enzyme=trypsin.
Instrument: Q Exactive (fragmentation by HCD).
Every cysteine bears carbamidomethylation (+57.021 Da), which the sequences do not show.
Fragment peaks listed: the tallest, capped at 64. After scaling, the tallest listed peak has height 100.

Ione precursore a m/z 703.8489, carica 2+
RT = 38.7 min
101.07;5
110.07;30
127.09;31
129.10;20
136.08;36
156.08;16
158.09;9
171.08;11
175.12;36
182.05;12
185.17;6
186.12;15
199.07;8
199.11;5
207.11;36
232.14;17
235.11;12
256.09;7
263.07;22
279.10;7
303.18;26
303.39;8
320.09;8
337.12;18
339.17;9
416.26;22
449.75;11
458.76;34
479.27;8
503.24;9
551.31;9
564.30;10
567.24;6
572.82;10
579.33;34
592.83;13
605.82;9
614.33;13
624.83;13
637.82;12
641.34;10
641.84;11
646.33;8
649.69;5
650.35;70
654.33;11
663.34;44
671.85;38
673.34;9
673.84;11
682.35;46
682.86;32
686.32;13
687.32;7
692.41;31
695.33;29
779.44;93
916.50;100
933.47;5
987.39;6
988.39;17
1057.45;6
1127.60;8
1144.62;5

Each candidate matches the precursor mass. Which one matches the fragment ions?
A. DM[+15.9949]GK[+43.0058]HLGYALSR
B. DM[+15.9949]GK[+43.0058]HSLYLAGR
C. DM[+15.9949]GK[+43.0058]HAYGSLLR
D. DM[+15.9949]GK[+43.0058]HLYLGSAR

Candidate B. Matched b and y ion counts: 9 for A, 14 for B, 9 for C and 9 for D.

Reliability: 90%
Marked peaks: {"110.07": "H immonium", "136.08": "Y immonium", "158.09": "y1-NH3", "175.12": "y1", "199.07": "b2-CH4SO", "232.14": "y2", "256.09": "b3-CH4SO", "263.07": "b2", "303.18": "y3", "320.09": "b3", "416.26": "y4", "449.75": "y8-H2O++", "458.76": "y8++", "564.30": "y10-NH3++", "572.82": "y10++", "579.33": "y5", "614.33": "y11-CH4SO++", "637.82": "y11-NH3++", "646.33": "y11++", "671.85": "parent-CH4SO++", "692.41": "y6", "695.33": "parent-NH3++", "779.44": "y7", "916.50": "y8", "1127.60": "y10-NH3", "1144.62": "y10"}